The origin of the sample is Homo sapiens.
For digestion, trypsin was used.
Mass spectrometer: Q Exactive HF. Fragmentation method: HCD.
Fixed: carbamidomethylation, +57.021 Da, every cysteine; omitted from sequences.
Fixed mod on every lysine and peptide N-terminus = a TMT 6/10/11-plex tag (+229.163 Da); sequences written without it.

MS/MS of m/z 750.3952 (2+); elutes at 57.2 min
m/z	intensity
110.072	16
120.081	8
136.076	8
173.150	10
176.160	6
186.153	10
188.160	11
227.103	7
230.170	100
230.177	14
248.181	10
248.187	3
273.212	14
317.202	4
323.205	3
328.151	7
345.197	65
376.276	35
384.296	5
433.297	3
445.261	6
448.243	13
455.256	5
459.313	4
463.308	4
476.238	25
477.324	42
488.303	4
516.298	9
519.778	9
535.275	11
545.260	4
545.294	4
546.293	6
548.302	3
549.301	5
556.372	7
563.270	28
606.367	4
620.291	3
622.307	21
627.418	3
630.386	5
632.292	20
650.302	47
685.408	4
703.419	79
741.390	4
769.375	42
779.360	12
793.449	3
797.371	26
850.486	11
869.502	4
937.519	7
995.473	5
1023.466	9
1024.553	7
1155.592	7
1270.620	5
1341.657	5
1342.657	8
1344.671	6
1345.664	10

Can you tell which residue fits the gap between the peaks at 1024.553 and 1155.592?
The separation is 131.039, consistent with methionine (M) at residue mass 131.040.

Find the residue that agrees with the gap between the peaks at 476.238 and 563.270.
Between the peaks lies a gap of 87.032, matching serine (S), for which the residue mass is 87.032.

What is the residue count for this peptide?
It has 9 residues.

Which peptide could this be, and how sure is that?
  DMSSFPETK | near certain

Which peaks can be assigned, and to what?
m/z 376.276: y1
m/z 477.324: y2
m/z 606.367: y3
m/z 703.419: y4
m/z 850.486: y5
m/z 937.519: y6
m/z 1024.553: y7
m/z 1155.592: y8
m/z 345.197: b1
m/z 476.238: b2
m/z 563.270: b3
m/z 650.302: b4
m/z 797.371: b5
m/z 1023.466: b7
m/z 459.313: y2-H2O
m/z 685.408: y4-H2O
m/z 545.260: b3-H2O
m/z 632.292: b4-H2O
m/z 779.360: b5-H2O
m/z 317.202: a1
m/z 448.243: a2
m/z 535.275: a3
m/z 622.307: a4
m/z 769.375: a5
m/z 995.473: a7
m/z 741.390: prec-H2O++
m/z 227.103: int PE
m/z 328.151: int PET
m/z 120.081: immonium F
m/z 230.170: intact tag

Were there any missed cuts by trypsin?
The peptide contains none.

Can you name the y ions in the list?
y1, y2, y3, y4, y5, y6, y7 and y8.